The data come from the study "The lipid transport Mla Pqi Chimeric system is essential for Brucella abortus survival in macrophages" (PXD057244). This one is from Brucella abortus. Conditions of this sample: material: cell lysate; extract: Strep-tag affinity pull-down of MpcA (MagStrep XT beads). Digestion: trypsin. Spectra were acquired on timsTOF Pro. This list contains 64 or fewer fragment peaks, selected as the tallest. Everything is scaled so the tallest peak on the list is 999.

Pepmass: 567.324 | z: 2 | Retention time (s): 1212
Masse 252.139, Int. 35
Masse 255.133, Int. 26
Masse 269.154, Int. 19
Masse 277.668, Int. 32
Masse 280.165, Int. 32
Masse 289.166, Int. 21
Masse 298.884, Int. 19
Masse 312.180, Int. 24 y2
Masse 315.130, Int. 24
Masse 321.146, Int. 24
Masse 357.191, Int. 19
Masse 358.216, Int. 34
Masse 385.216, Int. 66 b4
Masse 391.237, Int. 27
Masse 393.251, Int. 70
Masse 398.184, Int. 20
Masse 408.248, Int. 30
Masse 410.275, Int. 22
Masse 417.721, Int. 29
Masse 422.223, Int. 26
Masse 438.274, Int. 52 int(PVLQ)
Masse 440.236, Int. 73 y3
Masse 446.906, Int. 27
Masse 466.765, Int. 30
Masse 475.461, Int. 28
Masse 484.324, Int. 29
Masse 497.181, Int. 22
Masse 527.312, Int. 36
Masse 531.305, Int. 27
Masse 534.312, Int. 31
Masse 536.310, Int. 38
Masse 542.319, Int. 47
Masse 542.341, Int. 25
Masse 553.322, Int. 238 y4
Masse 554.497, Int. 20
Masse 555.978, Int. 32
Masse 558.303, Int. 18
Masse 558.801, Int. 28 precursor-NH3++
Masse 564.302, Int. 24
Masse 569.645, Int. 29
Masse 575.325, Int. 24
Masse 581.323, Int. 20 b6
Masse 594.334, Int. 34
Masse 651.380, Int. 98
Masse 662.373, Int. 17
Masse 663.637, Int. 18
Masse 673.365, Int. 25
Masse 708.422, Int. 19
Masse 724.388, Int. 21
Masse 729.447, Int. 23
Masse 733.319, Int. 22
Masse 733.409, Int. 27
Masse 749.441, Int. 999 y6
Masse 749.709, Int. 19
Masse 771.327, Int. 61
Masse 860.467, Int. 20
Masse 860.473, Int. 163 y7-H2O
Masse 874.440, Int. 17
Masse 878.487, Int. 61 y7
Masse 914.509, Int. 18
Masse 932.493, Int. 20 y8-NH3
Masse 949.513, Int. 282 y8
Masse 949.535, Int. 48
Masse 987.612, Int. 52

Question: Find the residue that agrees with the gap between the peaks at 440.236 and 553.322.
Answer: Gap 113.086: leucine or isoleucine (L/I), residue mass 113.084.

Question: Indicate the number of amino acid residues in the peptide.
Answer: 10 amino acid residues.

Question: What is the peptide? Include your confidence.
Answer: ALAEPVLQHR
Confidence: 0.99

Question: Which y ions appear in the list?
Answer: y2, y3, y4, y6, y7 and y8.

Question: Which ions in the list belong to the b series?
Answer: b4 and b6.

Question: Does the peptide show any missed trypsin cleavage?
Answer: None present.

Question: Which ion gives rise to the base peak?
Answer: The identity of the m/z 749.441 peak is y6: the last 6 residues (PVLQHR), charge 1+.